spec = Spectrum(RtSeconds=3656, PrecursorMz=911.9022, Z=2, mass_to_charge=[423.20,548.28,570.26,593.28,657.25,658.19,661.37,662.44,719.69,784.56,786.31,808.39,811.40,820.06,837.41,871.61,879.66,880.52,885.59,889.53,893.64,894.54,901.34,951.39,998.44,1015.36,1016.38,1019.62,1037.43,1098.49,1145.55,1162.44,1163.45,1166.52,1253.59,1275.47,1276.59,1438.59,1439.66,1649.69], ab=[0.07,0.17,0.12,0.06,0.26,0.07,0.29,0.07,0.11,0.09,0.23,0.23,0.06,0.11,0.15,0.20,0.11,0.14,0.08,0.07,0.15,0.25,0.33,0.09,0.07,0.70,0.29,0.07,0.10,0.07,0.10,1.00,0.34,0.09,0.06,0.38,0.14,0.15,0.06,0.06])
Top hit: ALAEYLFNDESM(ox)M(ox)TR 99%
Chemical formula: C77H119N19O28S2; Monoisotopic mass: 1821.7913 Da; Error: -0.8 ppm; Intensity explained: 81%; Cleavages seen: 11 of 14; Measured neutral mass: 1821.790 Da; Order taken from the database: A1-L2, M13-R15
Peak assignments: {"423.20": "y3", "548.28": "b5", "570.26": "y4", "657.25": "y5", "658.19": "y5 isotope", "661.37": "b6", "662.44": "b6 isotope", "719.69": "y11 2+", "784.56": "y12 2+", "786.31": "y6", "808.39": "b7", "820.06": "y13 2+", "894.54": "a8", "901.34": "y7", "998.44": "y8-NH3", "1015.36": "y8", "1016.38": "y8 isotope", "1019.62": "b9-H2O", "1037.43": "b9", "1162.44": "y9", "1163.45": "y9 isotope", "1166.52": "b10", "1253.59": "b11", "1275.47": "y10", "1276.59": "y10 isotope", "1438.59": "y11", "1439.66": "y11 isotope"}

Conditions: Enzyme used for proteolysis: trypsin. The measurements used LTQ Orbitrap Velos as the mass spectrometer and CID for fragmentation. Fragment masses are of low resolution, good to about 0.5 m/z.